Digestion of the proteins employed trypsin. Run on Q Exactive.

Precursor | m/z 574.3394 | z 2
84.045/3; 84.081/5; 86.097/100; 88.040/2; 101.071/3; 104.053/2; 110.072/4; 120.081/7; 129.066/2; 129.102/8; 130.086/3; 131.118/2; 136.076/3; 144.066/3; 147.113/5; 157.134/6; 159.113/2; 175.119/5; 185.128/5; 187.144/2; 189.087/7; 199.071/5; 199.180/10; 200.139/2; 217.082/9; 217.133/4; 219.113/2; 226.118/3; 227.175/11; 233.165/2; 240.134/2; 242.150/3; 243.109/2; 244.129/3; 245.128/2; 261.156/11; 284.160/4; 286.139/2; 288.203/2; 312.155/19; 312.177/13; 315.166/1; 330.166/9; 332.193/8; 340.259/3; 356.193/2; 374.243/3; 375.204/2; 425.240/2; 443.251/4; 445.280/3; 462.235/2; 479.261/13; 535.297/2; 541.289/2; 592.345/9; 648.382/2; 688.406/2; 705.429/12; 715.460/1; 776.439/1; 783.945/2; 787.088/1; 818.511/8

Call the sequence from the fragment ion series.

With m/z 574.3394 and charge 2+, the precursor has a neutral mass of 1146.664 Da.

y ladder as read from the C-terminus, with water plus a proton (19.018) as the base:
y1 147.113: +128.095 = K
y2 261.156: +114.043 = N
y3 332.193: +71.037 = A
y4 479.261: +147.068 = F
y5 592.345: +113.084 = L/I
y6 705.429: +113.084 = L/I
y7 818.511: +113.082 = L/I
From the last y ion to the intact peptide (MH+): 329.16 = unidentified residues

b series (read from the N-terminus; start 1.007, a proton):
b2 217.082: +216.075 = a gap that could be D + T, or E + S
b3 330.166: +113.084 = L/I
b4 443.251: +113.085 = L/I

These singly charged ions give only part of the sequence: {216.075}LLLLFANK. Any L could be I.

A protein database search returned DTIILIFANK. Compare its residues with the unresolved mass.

- DT: calculated 216.075, observed 216.075
The peptide's calculated mass is 1146.665 Da.

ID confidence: 99%
Fragment ions: 86.097 is Imm-L/I | 312.155 is b3-H2O+ | 479.261 is y4+ | 705.429 is y6+ | 227.175 is II internal | 261.156 is y2+ | 199.180 is II-CO internal | 217.082 is b2+ | 592.345 is y5+ | 330.166 is b3+ | 129.102 is y1-H2O+ | 332.193 is y3+ | 818.511 is y7+ | 120.081 is Imm-F | 189.087 is a2+ | 147.113 is y1+ | 199.071 is b2-H2O+ | 84.081 is Imm-K-NH3 | 443.251 is b4+ | 244.129 is y2-NH3+ | 374.243 is LIF internal | 445.280 is LIFA internal | 340.259 is IIL internal | 130.086 is y1-NH3+ | 219.113 is FA internal | 462.235 is y4-NH3+ | 425.240 is b4-H2O+ | 688.406 is y6-NH3+ | 88.040 is a1+ | 315.166 is y3-NH3+